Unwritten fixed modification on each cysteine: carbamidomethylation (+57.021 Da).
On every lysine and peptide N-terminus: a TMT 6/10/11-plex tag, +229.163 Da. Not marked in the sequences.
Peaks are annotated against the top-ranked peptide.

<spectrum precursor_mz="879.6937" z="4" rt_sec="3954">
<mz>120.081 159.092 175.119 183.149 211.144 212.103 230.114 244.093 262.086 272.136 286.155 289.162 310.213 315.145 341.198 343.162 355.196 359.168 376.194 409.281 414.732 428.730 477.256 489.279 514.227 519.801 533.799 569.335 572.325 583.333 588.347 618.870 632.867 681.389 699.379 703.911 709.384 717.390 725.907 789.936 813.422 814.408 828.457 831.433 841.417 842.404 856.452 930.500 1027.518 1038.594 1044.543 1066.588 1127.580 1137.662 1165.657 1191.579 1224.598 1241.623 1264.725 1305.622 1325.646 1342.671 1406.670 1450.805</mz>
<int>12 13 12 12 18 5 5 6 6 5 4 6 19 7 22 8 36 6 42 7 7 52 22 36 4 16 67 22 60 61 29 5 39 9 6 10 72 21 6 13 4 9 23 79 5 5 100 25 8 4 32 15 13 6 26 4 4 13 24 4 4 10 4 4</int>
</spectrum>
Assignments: 175.119 y1 +R, 289.162 y2 +N, 376.194 y3 +S, 489.279 y4 +I, 588.347 y5 +V, 717.390 y6 +E, 831.433 y7 +N, 930.500 y8 +V, 1044.543 y9 +N, 1191.579 y10 +M[+15.9949], 1305.622 y11 +N, 1406.670 y12 +T, 572.325 b3 +LND, 709.384 b4 +H, 355.196 b4²⁺, 856.452 b5 +F, 428.730 b5²⁺, 477.256 b6²⁺ +P, 1066.588 b7 +L, 533.799 b7²⁺, 1165.657 b8 +V, 583.333 b8²⁺, 1264.725 b9 +V, 632.867 b9²⁺, 1450.805 b10 +W, 725.907 b10²⁺, 789.936 b11²⁺ +Q, 272.136 y2-NH3, 359.168 y3-NH3, 699.379 y6-H2O, 813.422 y7-H2O, 814.408 y7-NH3, 1027.518 y9-NH3, 1127.580 y10-CH4SO, 1241.623 y11-CH4SO, 1342.671 y12-CH4SO, 681.389 a4, 828.457 a5, 1038.594 a7, 1137.662 a8, 183.149 internal PL-CO, 211.144 internal PL, 212.103 internal QT-H2O, 230.114 internal QT, 244.093 internal NE, 262.086 internal NM[+15.9949], 286.155 internal VW, 310.213 internal PLV, 315.145 internal WQ, 343.162 internal VNE, 409.281 internal PLVV, 120.081 imm F, 159.092 imm W
Proposed peptide: LNDHFPLVVWQTGSGTQTNM[+15.9949]NVNEVISNR (99%)
Modifications: oxidation on M20; Error: -0.3 ppm; Explained intensity: 92%; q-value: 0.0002; Protein match: Fumarate hydratase, mitochondrial (Fh, P97807); Species: Mus musculus

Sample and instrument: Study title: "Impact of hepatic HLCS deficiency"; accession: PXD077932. organism=Mus musculus. Conditions of this sample: run type: fraction series; material: liver; genotype: Hlcs floxed; time: 24 h fasted; tmt mix: eGFP-injected control and iCre-injected Hlcs liver knockout; fraction: 10. Protease used: trypsin. The mass spectrometer used was Orbitrap Fusion Lumos, with HCD as the fragmentation method.